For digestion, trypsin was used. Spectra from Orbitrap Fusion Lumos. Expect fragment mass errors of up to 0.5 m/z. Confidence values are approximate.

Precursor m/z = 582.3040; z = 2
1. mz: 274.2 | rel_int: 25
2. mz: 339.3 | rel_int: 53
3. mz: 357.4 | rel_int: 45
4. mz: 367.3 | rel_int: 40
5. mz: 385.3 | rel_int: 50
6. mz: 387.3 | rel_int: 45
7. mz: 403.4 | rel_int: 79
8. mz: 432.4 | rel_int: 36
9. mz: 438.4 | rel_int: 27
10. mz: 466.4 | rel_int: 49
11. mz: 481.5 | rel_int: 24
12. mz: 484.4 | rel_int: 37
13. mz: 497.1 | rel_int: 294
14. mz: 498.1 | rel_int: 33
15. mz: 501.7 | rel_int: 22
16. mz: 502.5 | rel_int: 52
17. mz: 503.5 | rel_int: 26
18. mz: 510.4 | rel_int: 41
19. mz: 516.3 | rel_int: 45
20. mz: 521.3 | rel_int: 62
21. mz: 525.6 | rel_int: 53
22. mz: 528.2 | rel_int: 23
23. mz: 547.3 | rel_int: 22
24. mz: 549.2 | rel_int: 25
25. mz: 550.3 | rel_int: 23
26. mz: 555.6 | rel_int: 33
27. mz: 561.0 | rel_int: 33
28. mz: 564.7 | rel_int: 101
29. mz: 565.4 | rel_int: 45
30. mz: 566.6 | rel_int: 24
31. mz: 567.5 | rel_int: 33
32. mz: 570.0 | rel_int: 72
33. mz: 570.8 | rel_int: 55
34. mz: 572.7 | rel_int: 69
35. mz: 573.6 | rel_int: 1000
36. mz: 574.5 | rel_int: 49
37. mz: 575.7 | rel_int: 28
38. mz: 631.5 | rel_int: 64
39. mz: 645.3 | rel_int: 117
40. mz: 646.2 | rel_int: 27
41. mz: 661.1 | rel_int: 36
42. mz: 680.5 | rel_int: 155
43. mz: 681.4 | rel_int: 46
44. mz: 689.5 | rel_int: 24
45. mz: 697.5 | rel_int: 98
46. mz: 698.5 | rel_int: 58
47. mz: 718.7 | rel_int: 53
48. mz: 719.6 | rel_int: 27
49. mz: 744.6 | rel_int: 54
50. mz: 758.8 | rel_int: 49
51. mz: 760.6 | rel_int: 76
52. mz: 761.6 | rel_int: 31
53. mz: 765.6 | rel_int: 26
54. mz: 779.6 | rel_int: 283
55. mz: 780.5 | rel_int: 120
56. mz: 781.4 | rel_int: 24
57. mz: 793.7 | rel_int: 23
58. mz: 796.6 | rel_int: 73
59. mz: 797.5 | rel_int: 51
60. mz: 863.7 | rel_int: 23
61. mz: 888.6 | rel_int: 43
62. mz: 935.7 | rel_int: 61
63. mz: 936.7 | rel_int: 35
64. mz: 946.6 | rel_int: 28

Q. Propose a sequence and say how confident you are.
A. LDGVVTM[Oxidation]VDAK
Probability correct: 0.99
Next best: n/a

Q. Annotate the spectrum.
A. 573.6 -> precursor-18^2, 779.6 -> y7, 680.5 -> y6, 780.5 -> y7+i, 935.7 -> y9, 385.3 -> b4, 466.4 -> b5-18, 681.4 -> y6+i, 357.4 -> a4, 367.3 -> b4-18, 484.4 -> b5, 432.4 -> y4, 936.7 -> y9+i, 567.5 -> b6-18, 946.6 -> b9

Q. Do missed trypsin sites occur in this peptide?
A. Zero.

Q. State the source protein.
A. CobW C-terminal domain-containing protein (SELMODRAFT_145106, D8RAB8), residues 215 to 225; it is shared, with other genes numbering 1.

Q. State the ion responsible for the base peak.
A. m/z 573.6 corresponds to precursor-18^2, i.e. the whole peptide after loss of water.

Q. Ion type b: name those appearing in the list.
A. b4, b5 and b9.